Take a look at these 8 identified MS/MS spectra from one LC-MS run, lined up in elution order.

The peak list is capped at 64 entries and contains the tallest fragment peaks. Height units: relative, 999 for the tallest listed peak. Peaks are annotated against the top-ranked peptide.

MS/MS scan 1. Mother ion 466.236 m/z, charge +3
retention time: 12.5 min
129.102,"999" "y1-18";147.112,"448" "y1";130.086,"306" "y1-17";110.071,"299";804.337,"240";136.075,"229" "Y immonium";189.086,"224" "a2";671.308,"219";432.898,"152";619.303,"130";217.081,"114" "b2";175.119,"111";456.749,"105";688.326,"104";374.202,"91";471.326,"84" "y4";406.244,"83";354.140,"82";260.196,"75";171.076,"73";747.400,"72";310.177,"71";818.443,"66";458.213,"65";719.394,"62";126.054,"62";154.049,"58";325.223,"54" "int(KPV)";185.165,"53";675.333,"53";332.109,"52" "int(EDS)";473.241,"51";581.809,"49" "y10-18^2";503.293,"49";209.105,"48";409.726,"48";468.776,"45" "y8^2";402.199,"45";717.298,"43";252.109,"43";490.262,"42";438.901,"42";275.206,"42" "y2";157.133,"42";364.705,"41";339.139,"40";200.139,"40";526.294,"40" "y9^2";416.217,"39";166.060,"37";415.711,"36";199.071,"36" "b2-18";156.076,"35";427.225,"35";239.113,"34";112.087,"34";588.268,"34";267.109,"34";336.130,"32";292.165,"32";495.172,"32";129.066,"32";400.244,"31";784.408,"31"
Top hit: SEEDSSYKPVKK
P(correct): 99%
Modified residues: none | Molecular formula: C60H97N15O23 | Cleavages seen: 6 of 11 | Taxon: Homo sapiens | Stretches of unproven order: S1-E2, S5-K8, P9-V10

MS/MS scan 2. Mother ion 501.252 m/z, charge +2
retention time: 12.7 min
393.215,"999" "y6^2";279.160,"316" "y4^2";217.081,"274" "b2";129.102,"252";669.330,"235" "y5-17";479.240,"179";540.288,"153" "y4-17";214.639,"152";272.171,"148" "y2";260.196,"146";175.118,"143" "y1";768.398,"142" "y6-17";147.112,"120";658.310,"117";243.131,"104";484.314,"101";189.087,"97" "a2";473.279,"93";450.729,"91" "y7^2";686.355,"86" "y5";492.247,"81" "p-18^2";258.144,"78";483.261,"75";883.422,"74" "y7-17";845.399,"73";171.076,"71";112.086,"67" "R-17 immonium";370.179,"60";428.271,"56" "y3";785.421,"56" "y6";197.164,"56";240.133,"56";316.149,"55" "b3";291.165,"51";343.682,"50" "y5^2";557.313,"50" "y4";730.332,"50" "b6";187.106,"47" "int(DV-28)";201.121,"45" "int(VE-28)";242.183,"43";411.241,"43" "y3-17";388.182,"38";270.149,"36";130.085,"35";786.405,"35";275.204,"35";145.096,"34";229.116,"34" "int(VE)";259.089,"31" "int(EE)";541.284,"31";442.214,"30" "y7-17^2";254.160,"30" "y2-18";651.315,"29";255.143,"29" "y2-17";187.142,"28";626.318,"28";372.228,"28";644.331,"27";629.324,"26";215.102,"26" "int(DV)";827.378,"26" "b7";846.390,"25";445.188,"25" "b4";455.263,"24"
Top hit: TDVEERPR
P(correct): 99%
Modified residues: none | Molecular formula: C40H68N14O16 | Cleavages seen: 7 of 7 | Taxon: Homo sapiens | Stretches of unproven order: none

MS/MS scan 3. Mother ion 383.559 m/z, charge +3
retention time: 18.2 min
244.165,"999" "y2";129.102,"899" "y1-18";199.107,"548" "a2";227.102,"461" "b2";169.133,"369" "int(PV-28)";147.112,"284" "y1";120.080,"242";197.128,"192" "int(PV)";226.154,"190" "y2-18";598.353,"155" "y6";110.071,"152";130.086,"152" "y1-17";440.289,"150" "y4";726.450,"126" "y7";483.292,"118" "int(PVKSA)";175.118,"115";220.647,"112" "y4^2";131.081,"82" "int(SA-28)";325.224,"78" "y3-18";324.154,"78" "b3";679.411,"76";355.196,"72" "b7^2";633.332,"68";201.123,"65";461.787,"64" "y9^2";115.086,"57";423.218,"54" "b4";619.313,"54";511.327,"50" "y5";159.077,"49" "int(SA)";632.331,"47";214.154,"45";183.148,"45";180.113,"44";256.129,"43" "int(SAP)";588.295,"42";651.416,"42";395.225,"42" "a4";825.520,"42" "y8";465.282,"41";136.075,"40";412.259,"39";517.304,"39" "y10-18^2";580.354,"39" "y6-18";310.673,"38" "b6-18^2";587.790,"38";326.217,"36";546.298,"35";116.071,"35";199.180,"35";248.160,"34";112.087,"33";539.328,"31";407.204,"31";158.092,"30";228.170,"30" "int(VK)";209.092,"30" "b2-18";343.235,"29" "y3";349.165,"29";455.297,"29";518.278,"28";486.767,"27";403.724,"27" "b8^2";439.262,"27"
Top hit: PEPVKSAPVPK
P(correct): 99%
Modified residues: none | Molecular formula: C53H89N13O15 | Cleavages seen: 9 of 10 | Taxon: Homo sapiens | Stretches of unproven order: P1-E2

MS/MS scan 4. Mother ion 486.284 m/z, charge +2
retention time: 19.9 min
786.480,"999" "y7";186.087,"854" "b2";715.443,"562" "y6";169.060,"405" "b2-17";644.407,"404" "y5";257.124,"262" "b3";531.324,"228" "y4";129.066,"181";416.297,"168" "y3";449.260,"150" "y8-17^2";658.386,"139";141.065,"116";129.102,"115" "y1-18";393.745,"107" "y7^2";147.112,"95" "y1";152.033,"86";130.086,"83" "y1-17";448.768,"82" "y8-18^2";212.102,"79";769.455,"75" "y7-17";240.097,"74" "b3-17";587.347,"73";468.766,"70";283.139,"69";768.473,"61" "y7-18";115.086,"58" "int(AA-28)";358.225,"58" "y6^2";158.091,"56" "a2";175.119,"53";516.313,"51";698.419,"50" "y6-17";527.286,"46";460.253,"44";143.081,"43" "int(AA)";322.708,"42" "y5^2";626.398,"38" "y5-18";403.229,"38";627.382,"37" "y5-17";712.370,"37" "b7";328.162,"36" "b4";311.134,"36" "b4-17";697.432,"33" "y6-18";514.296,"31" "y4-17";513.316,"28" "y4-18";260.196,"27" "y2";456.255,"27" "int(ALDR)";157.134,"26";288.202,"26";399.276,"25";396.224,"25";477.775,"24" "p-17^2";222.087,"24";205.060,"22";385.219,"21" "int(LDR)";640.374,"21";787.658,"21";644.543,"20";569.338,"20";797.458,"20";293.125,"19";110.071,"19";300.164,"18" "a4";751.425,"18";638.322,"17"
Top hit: GQAALDRLK
P(correct): 99%
Modified residues: none | Molecular formula: C41H74N14O13 | Cleavages seen: 7 of 8 | Taxon: Homo sapiens | Stretches of unproven order: G1-Q2

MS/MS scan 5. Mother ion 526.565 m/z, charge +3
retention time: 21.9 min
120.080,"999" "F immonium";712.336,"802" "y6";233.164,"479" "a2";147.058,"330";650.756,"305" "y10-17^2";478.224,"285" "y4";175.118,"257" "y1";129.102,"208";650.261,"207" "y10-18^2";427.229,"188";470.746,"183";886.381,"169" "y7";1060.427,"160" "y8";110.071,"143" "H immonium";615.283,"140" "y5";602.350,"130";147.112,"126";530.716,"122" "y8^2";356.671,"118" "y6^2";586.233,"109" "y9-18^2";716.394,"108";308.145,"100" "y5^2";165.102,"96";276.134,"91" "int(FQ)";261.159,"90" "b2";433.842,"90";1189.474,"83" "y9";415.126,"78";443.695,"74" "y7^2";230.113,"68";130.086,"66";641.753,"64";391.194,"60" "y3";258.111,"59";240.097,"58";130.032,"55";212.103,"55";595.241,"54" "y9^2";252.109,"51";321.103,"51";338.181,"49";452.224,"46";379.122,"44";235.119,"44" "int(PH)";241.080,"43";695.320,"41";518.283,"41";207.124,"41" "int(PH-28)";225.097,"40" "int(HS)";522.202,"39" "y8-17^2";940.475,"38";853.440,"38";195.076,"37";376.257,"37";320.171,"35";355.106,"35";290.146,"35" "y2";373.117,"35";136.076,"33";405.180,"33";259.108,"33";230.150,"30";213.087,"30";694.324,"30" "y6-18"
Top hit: LFQEC[+71.0371]C[+71.0371]PHSTDR
P(correct): 90%
Taxon: Homo sapiens

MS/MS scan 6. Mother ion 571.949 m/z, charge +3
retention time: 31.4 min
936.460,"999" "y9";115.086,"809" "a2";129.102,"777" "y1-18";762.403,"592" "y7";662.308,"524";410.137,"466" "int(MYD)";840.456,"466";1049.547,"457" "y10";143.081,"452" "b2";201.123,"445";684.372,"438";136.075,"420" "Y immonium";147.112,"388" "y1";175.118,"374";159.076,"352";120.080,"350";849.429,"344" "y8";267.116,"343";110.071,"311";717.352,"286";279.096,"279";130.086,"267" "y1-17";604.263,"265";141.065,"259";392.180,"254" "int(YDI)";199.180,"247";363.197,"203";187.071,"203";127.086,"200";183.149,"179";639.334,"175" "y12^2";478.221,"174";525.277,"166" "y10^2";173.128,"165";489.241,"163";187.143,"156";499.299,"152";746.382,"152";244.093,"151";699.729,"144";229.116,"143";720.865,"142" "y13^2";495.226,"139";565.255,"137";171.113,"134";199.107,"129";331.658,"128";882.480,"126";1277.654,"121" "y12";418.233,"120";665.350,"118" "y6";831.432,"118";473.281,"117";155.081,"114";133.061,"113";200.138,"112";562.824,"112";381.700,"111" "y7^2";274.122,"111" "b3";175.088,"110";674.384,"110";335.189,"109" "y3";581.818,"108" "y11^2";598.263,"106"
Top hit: AAMYDIISSPSKDSTK
P(correct): 99%
Modified residues: none | Molecular formula: C73H120N18O27S | Cleavages seen: 11 of 15 | Taxon: Homo sapiens | Stretches of unproven order: S11-D13, S14-T15

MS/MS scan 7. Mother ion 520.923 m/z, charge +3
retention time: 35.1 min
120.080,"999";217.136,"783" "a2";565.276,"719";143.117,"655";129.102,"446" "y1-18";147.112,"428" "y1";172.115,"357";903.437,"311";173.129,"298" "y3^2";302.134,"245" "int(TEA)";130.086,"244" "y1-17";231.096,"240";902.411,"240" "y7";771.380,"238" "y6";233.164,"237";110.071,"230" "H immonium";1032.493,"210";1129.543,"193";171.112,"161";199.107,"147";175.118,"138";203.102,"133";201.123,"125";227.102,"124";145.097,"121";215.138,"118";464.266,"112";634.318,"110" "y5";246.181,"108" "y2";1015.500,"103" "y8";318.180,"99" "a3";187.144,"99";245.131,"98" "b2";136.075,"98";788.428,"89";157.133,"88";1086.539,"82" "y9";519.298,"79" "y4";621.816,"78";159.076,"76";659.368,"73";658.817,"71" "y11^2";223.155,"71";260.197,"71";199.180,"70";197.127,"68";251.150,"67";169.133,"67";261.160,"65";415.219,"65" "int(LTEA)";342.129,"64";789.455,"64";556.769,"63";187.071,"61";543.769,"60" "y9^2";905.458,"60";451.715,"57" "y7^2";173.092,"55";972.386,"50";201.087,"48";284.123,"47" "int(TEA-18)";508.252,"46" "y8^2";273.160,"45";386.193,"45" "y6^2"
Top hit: MLTEAIMHDC[+71.0371]VVK
P(correct): 90%

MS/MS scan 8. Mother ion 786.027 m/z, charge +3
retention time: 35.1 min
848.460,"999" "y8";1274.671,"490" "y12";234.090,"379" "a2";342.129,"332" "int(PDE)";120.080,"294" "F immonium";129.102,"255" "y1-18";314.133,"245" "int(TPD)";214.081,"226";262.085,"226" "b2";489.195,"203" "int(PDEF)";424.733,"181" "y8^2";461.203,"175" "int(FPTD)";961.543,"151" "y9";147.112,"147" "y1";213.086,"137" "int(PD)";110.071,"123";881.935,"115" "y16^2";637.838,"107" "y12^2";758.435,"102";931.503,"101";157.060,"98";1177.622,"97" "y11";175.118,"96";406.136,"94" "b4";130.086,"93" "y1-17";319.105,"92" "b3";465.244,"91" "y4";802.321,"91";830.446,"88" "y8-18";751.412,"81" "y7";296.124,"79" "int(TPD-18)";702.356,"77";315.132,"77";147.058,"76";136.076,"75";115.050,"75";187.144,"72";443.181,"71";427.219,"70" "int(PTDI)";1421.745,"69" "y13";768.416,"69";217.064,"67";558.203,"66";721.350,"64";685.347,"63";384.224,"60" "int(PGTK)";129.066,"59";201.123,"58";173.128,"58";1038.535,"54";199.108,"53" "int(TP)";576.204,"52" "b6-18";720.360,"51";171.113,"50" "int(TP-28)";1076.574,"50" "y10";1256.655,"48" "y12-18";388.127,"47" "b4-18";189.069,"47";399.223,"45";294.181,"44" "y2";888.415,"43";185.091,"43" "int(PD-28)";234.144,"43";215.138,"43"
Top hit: SC[+71.0371]GSSTPDEFPTDIPGTKGNFK
P(correct): 90%
Taxon: Homo sapiens

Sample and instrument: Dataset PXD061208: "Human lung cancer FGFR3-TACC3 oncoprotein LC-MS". The sample was sourced from Homo sapiens. The sample was digested using trypsin. Spectra were acquired by HCD fragmentation; the instrument was Orbitrap Exploris 480.